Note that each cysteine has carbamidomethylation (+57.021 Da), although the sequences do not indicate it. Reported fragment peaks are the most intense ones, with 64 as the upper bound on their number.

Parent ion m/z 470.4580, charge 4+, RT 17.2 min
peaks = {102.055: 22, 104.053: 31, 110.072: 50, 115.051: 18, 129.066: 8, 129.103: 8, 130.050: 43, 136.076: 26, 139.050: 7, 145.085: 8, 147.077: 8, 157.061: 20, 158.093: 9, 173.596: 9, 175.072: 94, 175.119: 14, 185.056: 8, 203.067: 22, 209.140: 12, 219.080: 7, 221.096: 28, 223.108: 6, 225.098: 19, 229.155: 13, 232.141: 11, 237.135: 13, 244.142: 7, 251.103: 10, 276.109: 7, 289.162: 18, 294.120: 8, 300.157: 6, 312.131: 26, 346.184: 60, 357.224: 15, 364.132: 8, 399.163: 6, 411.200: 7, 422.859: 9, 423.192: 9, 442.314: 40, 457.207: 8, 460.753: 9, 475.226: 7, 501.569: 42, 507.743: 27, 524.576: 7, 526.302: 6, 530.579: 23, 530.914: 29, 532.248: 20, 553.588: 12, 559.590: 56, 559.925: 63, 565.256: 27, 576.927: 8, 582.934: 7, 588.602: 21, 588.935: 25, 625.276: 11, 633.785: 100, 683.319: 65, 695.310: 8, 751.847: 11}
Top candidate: DSSSHVHDRYYGEGGGR, confident, 99%
Elemental formula: C77H111N27O29 | Share of listed intensity explained: 76% | Bonds covered: 15 of 16
Ion assignments:
mz,ion
102.055,immonium E
110.072,immonium H
115.051,internal GG
136.076,immonium Y
145.085,y3++
158.093,y1-NH3
173.596,y4++
175.072,a2
175.119,y1
185.056,b2-H2O
203.067,b2
209.140,internal HV-CO
225.098,internal SH
232.141,y2
237.135,internal HV
289.162,y3
294.120,internal SSH-H2O
312.131,internal SSH
346.184,y4
399.163,internal SSSH
411.200,internal SSHV
422.859,y11+++
423.192,y11+++ M+1
475.226,y5
501.569,y13+++
507.743,y9++
530.579,y14+++
530.914,y14+++ M+1
532.248,y6
559.590,y15+++
559.925,y15+++ M+1
565.256,y10++
588.602,y16+++
588.935,y16+++ M+1
625.276,y11-NH3++
633.785,y11++
683.319,y12++
695.310,y7
751.847,y13++

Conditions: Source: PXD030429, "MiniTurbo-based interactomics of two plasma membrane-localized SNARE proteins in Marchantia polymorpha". The sample under study is from Marchantia polymorpha. For digestion, trypsin was used. Precursors were fragmented using HCD; instrument: Q Exactive.